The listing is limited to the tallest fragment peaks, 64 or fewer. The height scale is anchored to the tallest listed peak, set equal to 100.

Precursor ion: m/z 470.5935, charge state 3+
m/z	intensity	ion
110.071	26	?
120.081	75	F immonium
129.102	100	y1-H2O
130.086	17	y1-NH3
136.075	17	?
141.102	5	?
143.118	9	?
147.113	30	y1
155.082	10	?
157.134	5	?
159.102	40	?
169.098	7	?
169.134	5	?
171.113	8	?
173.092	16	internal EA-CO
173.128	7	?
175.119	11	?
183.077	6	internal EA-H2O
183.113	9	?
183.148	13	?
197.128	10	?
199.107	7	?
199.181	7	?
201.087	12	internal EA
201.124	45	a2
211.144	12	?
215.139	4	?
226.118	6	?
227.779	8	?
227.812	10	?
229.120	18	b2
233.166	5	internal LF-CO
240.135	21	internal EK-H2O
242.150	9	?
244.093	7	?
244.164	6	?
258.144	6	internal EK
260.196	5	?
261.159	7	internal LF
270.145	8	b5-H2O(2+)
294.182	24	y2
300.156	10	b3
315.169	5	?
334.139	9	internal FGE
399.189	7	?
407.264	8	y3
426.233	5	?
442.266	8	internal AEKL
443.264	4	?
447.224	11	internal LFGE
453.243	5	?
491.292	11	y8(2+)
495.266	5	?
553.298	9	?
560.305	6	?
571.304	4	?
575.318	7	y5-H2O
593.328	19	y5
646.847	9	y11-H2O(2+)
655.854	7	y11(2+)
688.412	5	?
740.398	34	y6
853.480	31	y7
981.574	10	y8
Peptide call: VEAEKLFGELFK
Confidence: firm, 99%
Elemental formula: C67H104N14O19
Precursor mass error: -1.1 ppm
Backbone bonds with an ion: 10 of 11
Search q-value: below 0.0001
Protein: R3H domain containing 1 (R3hdm1, E9Q9Q2)
Protein positions: 1033-1044
Order taken from the database: G8-E9

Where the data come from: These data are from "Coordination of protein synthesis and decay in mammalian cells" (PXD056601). The sample originates from Mus musculus. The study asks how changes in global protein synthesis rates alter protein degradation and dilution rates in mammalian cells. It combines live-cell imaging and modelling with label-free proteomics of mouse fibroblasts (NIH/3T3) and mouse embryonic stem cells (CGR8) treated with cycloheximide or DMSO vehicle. Proteolysis: trypsin. Acquired on Orbitrap Exploris 480 with HCD.